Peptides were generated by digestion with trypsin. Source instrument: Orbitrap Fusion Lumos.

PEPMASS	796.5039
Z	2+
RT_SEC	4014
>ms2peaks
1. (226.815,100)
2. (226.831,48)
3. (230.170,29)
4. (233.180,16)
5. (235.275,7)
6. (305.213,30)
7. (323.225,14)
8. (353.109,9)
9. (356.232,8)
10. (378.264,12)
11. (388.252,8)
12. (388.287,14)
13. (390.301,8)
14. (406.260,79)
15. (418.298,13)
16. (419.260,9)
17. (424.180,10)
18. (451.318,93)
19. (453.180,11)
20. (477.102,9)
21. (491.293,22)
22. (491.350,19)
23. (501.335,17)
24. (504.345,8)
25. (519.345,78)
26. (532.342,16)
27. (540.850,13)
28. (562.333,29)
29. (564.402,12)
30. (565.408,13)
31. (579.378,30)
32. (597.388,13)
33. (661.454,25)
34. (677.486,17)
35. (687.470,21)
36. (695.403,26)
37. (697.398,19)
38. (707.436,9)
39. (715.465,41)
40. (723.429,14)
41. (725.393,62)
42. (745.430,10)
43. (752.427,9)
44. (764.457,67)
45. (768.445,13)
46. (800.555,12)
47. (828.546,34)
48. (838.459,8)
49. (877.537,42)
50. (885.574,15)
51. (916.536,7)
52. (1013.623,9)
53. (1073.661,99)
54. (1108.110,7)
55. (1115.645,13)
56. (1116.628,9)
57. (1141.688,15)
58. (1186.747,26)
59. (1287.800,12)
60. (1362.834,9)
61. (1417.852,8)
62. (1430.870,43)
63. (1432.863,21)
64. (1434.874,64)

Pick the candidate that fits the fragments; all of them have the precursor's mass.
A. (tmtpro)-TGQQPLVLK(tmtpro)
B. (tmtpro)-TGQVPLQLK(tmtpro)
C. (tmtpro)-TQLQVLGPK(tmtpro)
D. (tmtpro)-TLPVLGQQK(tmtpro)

Best fit: D
Matched b and y ions: 6 for A, 6 for B, 4 for C and 14 for D.

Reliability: secure
Assigned peaks:
ion	m/z
y7	1073.661
y1	451.318
b1	406.260
b2	519.345
y4	764.457
y5	877.537
b4	715.465
b5	828.546
y2	579.378
cleaved tag	305.213
y8	1186.747
a4	687.470
a2	491.350
b2-H2O	501.335
b8	1141.688
b6	885.574
a1	378.264
a5	800.555
y3	707.436
b7	1013.623